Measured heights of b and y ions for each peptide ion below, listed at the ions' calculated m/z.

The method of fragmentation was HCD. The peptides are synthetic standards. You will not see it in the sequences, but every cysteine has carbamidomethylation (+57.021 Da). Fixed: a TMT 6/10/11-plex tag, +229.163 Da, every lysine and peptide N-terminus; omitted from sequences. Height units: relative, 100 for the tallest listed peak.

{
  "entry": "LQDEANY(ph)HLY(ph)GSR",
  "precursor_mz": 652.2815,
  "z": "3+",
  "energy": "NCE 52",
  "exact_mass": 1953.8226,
  "mz_values": [175.119, 262.151, 319.172, 343.254, 406.676, 471.313, 562.202, 586.340, 675.286, 715.382, 786.419, 812.345, 900.462],
  "intensity_values": [47, 8, 19, 53, 2, 33, 25, 100, 27, 39, 13, 5, 12],
  "assignment": ["y1", "y2", "y3", "b1", "y6^2", "b2", "y4", "b3", "y5", "b4", "b5", "y6", "b6"]
}

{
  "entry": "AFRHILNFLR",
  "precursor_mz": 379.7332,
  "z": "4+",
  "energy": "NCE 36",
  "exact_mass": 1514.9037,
  "mz_values": [175.119, 218.139, 247.817, 288.203, 301.207, 302.692, 371.222, 427.764, 435.271, 448.276, 484.306, 541.327, 549.314, 604.377, 662.398, 671.403, 741.436, 854.520],
  "intensity_values": [58, 2, 6, 40, 10, 71, 100, 33, 26, 12, 8, 13, 37, 46, 4, 2, 7, 1],
  "assignment": ["y1", "y3^2", "b4^3", "y2", "b1", "b3^2", "b4^2", "b5^2", "y3", "b2", "b6^2", "b7^2", "y4", "b3", "y5", "b9^2", "b4", "b5"]
}

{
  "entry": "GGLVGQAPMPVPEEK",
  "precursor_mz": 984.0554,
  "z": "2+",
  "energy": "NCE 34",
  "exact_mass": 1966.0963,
  "mz_values": [287.192, 344.213, 376.276, 457.297, 505.318, 556.366, 613.387, 731.414, 741.446, 812.483, 909.536, 927.535, 1040.576, 1058.575, 1155.628, 1226.665, 1236.697, 1411.745],
  "intensity_values": [5, 7, 30, 28, 14, 30, 14, 100, 51, 56, 2, 40, 19, 2, 30, 9, 14, 5],
  "assignment": ["b1", "b2", "y1", "b3", "y2", "b4", "b5", "y4", "b6", "b7", "b8", "y6", "b9", "y7", "y8", "y9", "b11", "y11"]
}

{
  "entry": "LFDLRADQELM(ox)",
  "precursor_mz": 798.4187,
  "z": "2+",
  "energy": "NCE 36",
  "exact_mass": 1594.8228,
  "mz_values": [166.053, 279.137, 343.254, 437.771, 490.323, 530.803, 594.832, 605.350, 659.354, 715.896, 718.434, 991.488, 1060.599, 1188.657, 1253.583, 1317.700],
  "intensity_values": [7, 4, 26, 7, 10, 52, 9, 100, 41, 19, 8, 13, 10, 3, 4, 7],
  "assignment": ["y1", "y2", "b1", "b5^2", "b2", "b7^2", "b8^2", "b3", "b9^2", "b10^2", "b4", "y8", "b7", "b8", "y10", "b9"]
}

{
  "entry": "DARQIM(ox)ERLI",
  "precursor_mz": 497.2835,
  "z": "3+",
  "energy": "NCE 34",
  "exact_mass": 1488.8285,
  "mz_values": [132.102, 286.671, 345.197, 350.701, 401.287, 407.243, 416.234, 480.760, 530.330, 572.335, 573.327, 677.365],
  "intensity_values": [6, 28, 100, 11, 11, 11, 17, 6, 11, 6, 44, 11],
  "assignment": ["y1", "b3^2", "b1", "b4^2", "y3", "b5^2", "b2", "b6^2", "y4", "b3", "y9^2", "y5"]
}

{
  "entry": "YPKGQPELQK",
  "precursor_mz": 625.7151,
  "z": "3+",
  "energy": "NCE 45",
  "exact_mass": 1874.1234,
  "mz_values": [376.276, 393.234, 424.276, 452.786, 490.286, 504.334, 516.816, 565.342, 617.418, 629.863, 686.405, 693.429, 741.956, 746.461, 843.514, 904.566, 971.572, 1028.594, 1032.624, 1258.720],
  "intensity_values": [87, 95, 13, 18, 7, 55, 40, 3, 54, 32, 14, 6, 30, 20, 100, 7, 3, 30, 12, 3],
  "assignment": ["y1", "b1", "b3^2", "b4^2", "b2", "y2", "b5^2", "b6^2", "y3", "b7^2", "b8^2", "y8^2", "y9^2", "y4", "y5", "b4", "y6", "y7", "b5", "b7"]
}

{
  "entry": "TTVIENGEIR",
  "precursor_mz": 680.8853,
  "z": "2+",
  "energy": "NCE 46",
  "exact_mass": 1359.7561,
  "mz_values": [175.119, 288.203, 331.218, 432.266, 474.267, 531.334, 588.310, 644.418, 717.353, 773.461, 830.437, 887.504, 929.505, 944.525, 1030.553],
  "intensity_values": [100, 89, 27, 48, 15, 60, 14, 26, 5, 18, 3, 6, 6, 5, 4],
  "assignment": ["y1", "y2", "b1", "b2", "y4", "b3", "y5", "b4", "y6", "b5", "y7", "b6", "y8", "b7", "y9"]
}

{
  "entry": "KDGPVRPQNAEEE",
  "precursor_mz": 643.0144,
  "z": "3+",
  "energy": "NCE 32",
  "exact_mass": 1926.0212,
  "mz_values": [148.060, 277.103, 294.218, 351.731, 380.242, 406.146, 478.302, 556.353, 668.909, 702.455, 725.930, 761.449, 816.337, 825.970, 890.491, 972.438, 1168.559, 1225.581, 1340.608],
  "intensity_values": [15, 4, 4, 100, 7, 1, 4, 7, 3, 6, 6, 8, 2, 28, 12, 1, 2, 18, 1],
  "assignment": ["y1", "y2", "b1^2", "b2^2", "b3^2", "y3", "b5^2", "b6^2", "b8^2", "b2", "b9^2", "b10^2", "y7", "b11^2", "b12^2", "y8", "y10", "y11", "y12"]
}

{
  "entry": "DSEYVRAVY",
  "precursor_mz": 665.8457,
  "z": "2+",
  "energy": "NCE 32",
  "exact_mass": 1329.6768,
  "mz_values": [182.081, 281.150, 345.197, 432.229, 490.256, 508.288, 525.775, 575.309, 607.356, 724.335, 770.420, 823.404, 899.462, 986.494],
  "intensity_values": [12, 10, 40, 10, 78, 6, 34, 59, 9, 100, 29, 42, 8, 73],
  "assignment": ["y1", "y2", "b1", "b2", "b6^2", "y4", "b7^2", "b8^2", "y5", "b4", "y6", "b5", "y7", "y8"]
}